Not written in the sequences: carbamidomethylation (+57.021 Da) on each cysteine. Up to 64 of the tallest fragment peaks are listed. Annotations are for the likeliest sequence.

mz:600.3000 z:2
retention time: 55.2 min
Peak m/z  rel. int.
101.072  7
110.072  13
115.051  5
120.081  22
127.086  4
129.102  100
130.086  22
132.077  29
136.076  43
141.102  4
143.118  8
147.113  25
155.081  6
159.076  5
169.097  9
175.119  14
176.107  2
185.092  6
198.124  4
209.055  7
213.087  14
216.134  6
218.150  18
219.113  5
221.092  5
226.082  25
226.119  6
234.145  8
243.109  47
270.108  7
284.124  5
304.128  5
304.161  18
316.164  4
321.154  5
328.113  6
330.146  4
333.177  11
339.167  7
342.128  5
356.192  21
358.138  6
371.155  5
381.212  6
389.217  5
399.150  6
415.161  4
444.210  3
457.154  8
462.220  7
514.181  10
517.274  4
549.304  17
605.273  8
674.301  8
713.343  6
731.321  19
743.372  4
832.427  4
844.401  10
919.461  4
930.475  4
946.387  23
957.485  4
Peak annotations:
m/z 101.072: immonium Q
m/z 129.102: y1-H2O
m/z 130.086: y1-NH3
m/z 147.113: y1
m/z 218.150: y2
m/z 226.082: b2-NH3
m/z 243.109: b2
m/z 270.108: GPD internal
m/z 333.177: y3
m/z 339.167: b3-NH3
m/z 342.128: PDE internal
m/z 356.192: b3
m/z 399.150: GPDE internal
m/z 444.210: y4-H2O
m/z 457.154: PDEN(+0.98) internal
m/z 462.220: y4
m/z 674.301: y6
m/z 731.321: y7
m/z 844.401: y8
m/z 957.485: y9
Best hit: NQLLGPDEN(+0.98)AK
Match probability: 99%
Chemical formula: C50H82N14O20 | Calculated monoisotopic mass: 1198.5830 Da | Error: +2.1 ppm | Protein match: Tyrosine-protein phosphatase non-receptor type 6 (PTPN6, P29350) | Protein's organism: Homo sapiens | Precursor neutral mass: 1198.585 Da | Residues whose order the peaks leave open: N1-Q2, P6-D7

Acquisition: Species: Homo sapiens. The sample: material: peripheral blood mononuclear cells; treatment: untreated control; extract: nuclear proteins; method: Q Exactive LC-MS/MS. The proteins were cleaved with trypsin. Tandem mass spectra were obtained by HCD.